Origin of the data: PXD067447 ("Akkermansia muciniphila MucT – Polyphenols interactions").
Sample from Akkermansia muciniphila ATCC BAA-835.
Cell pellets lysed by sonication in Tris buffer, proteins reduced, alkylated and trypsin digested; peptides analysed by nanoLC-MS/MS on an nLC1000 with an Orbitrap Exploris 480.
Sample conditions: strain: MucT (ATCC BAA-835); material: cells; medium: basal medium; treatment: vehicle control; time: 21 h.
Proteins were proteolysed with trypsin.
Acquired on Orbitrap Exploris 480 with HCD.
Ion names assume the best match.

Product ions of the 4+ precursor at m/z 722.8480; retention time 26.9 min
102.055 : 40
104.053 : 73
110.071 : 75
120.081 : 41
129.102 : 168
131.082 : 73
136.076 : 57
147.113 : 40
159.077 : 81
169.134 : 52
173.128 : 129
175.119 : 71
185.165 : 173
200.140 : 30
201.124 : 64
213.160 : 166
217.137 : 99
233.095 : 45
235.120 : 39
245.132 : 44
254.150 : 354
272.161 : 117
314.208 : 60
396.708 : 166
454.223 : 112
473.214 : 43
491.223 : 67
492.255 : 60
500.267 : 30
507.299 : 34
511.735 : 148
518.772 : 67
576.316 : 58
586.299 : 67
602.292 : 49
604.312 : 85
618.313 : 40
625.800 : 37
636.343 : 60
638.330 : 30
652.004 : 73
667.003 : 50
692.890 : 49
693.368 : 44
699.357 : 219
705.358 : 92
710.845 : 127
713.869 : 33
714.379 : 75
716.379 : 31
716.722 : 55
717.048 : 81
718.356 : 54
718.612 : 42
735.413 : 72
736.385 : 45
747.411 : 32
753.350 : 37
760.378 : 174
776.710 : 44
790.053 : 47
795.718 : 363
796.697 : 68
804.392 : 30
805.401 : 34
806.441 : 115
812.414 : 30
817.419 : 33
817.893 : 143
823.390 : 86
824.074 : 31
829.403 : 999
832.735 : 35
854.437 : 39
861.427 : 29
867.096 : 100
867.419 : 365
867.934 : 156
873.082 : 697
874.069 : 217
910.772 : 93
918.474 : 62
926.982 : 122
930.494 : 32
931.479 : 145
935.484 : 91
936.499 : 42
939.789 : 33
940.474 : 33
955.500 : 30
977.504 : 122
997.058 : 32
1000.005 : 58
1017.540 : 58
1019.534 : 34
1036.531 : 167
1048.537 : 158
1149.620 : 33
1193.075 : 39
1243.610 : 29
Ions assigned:
ion	m/z
imm E	102.055
imm M	104.053
imm H	110.071
a2	131.082
imm Y	136.076
b2	159.077
int SI-CO	173.128
y1	175.119
int SI	201.124
int IM-CO	217.137
int MT	233.095
int PH	235.120
int IM	245.132
b3-H2O	254.150
b3	272.161
y7++	396.708
y8++	454.223
y4	492.255
y9++	511.735
y11++	625.800
y18+++	667.003
y19+++	699.357
y13++	710.845
parent-H2O++++	718.356
parent-H2O++++ isotope	718.612
y14++	760.378
y21+++	776.710
y22+++	795.718
y15++	817.893
y23+++	829.403
y16++	867.419
b17-NH3++	867.934
y24+++	873.082
y25+++	910.772
y17++	931.479
y26+++	939.789
y18++	1000.005
y19++	1048.537
y22++	1193.075
y23++	1243.610
Potential peptides:
#1 ASIMTGCEPHKVDVGLLDDDSGRPGYR [firm, 99%]
Mods: none
Chemical formula: C121H194N36O42S2
Monoisotopic mass: 2887.3593 Da
Precursor mass error: +1.3 ppm
Intensity explained: 61%
Cleavages seen: 19 of 26
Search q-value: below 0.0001
Source protein: Sulfatase (Amuc_0565, B2UPC5)
Organism: Akkermansia muciniphila
Neutral mass: 2887.363 Da